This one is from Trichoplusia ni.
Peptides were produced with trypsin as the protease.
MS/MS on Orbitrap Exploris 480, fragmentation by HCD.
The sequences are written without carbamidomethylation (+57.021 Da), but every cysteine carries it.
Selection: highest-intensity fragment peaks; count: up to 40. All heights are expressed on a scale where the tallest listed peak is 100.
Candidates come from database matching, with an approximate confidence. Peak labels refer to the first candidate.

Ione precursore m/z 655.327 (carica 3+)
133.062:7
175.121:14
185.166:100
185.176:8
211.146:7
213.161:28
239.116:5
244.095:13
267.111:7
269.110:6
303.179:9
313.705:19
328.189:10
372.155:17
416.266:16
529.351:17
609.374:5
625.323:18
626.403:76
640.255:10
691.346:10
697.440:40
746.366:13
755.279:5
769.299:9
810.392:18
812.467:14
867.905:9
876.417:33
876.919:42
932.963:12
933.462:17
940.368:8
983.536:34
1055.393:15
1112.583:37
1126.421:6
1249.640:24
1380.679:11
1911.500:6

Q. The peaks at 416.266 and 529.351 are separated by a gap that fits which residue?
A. Taking the difference yields 113.085, in agreement with leucine or isoleucine (L/I), residue mass 113.084.

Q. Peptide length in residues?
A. The peptide is 17 residues long.

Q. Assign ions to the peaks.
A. 175.121: y1 +R, 303.179: y2 +Q, 416.266: y3 +L, 529.351: y4 +L, 626.403: y5 +P, 313.705: y5 2+, 697.440: y6 +A, 812.467: y7 +D, 983.536: y9 +GN, 1112.583: y10 +E, 1249.640: y11 +H, 625.323: y11 2+, 1380.679: y12 +M, 876.417: y15 2+ +DQQ, 932.963: y16 2+ +L, 213.161: b2 +VL, 328.189: b3 +D, 609.374: y5-NH3, 746.366: y13-NH3 2+, 810.392: y14-NH3 2+, 867.905: y15-NH3 2+, 185.166: a2, 211.146: internal-PL, 239.116: internal-HE-CO, 244.095: internal-DQ, 267.111: internal-HE, 269.110: internal-MH, 372.155: internal-DQQ, 876.919: y15 2+ isotope, 933.462: y16 2+ isotope

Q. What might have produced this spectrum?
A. VLDQQMHEGNDAPLLQR
Est. probability: 99%

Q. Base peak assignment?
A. The peak at m/z 185.166 is assigned to a2, which represents the first 2 residues (VL), charge 1+, minus CO.

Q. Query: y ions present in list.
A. y1, y2, y3, y4, y5, y6, y7, y9, y10, y11, y12, y15 and y16.

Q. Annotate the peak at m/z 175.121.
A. You are looking at y1 at m/z 175.121, which corresponds to the last residue (R), charge 1+.